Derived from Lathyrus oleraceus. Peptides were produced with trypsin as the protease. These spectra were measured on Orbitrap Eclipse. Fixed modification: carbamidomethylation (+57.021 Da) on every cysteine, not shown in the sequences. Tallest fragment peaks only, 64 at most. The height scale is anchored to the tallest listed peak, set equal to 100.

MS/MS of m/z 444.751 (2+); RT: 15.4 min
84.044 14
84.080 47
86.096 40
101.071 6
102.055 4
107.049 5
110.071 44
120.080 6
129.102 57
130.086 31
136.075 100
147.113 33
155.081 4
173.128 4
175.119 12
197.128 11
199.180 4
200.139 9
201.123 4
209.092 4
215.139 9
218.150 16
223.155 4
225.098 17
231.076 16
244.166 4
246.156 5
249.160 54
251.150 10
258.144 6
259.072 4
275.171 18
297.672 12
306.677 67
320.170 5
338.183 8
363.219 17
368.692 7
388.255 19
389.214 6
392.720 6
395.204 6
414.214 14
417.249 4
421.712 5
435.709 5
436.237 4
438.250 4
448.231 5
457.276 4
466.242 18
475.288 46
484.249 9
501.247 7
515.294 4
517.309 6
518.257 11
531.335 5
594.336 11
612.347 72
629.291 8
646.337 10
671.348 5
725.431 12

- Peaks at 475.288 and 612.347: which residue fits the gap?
  Gap 137.059: histidine (H), residue mass 137.059.

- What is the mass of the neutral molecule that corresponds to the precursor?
  887.487 Da; that is (m/z − 1.00728) times 2.

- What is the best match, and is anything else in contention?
  - YLHSIGAK - 99%

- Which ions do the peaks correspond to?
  [(84.080, "imm(K-NH3)"), (86.096, "imm(L/I)"), (110.071, "imm(H)"), (129.102, "y1-H2O"), (130.086, "y1-NH3"), (136.075, "imm(Y)"), (147.113, "y1"), (200.139, "y2-H2O"), (201.123, "y2-NH3"), (218.150, "y2"), (223.155, "internal LH-CO"), (225.098, "internal HS"), (249.160, "a2"), (251.150, "internal LH"), (258.144, "y3-NH3"), (275.171, "y3"), (297.672, "y6-H2O^2"), (306.677, "y6^2"), (320.170, "internal LHS-H2O"), (338.183, "internal LHS"), (363.219, "y7^2"), (388.255, "y4"), (395.204, "internal HSIG"), (414.214, "b3"), (436.237, "parent-NH3^2"), (457.276, "y5-H2O"), (475.288, "y5"), (501.247, "b4"), (594.336, "y6-H2O"), (612.347, "y6"), (671.348, "b6"), (725.431, "y7")]

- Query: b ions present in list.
  b3, b4 and b6.